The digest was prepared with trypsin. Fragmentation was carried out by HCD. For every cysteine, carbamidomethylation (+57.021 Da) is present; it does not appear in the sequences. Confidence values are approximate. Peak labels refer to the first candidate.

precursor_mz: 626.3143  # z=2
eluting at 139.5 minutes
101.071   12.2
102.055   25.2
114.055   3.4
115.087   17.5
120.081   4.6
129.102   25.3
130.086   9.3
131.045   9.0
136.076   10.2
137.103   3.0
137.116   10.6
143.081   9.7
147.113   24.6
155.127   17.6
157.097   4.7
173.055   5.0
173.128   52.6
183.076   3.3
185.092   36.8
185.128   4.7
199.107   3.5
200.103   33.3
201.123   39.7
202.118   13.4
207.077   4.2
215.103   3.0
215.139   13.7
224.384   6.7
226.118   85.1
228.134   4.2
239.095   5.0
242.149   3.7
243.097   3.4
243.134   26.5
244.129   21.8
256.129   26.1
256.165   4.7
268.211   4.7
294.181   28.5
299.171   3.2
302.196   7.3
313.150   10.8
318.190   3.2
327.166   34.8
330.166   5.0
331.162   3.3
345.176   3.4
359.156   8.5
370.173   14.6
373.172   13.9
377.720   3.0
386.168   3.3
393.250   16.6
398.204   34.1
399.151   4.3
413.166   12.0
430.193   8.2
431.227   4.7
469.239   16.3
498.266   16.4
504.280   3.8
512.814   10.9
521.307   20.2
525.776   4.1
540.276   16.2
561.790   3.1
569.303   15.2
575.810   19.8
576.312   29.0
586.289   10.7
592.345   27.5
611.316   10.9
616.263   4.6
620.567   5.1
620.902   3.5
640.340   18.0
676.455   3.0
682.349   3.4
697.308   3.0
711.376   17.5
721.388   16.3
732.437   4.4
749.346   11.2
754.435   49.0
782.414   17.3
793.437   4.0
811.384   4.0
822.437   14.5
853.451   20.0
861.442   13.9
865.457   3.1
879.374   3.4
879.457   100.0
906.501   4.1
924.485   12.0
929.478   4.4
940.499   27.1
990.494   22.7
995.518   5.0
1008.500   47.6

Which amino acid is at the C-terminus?
Lysine, K.

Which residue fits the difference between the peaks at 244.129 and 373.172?
The interval measures 129.043 and matches glutamate (E), residue mass 129.043.

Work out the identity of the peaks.
- 101.071: Imm-Q
- 102.055: Imm-E
- 120.081: Imm-F
- 129.102: y1-H2O
- 130.086: y1-NH3
- 131.045: b1
- 147.113: y1
- 226.118: b2-H2O
- 244.129: b2
- 294.181: y2
- 299.171: AQV internal
- 345.176: a3
- 359.156: GTEA internal
- 373.172: b3
- 393.250: y3
- 430.193: b4
- 431.227: y8-H2O 2+
- 504.280: y4-NH3
- 521.307: y4
- 592.345: y5
- 721.388: y6
- 822.437: y7
- 861.442: y8-H2O
- 879.457: y8
- 990.494: y9-H2O
- 1008.500: y9

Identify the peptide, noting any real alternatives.
(carb)-SLEGTEAQVFK (near certain)

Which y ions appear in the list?
y1, y2, y3, y4, y5, y6, y7, y8 and y9.

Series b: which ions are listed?
b1, b2, b3 and b4.

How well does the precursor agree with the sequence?
From the calculated m/z, 626.3144, an error of -0.2 ppm follows.

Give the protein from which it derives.
Protein flightless-1 homolog (FLII, Q13045), residues 822 to 832.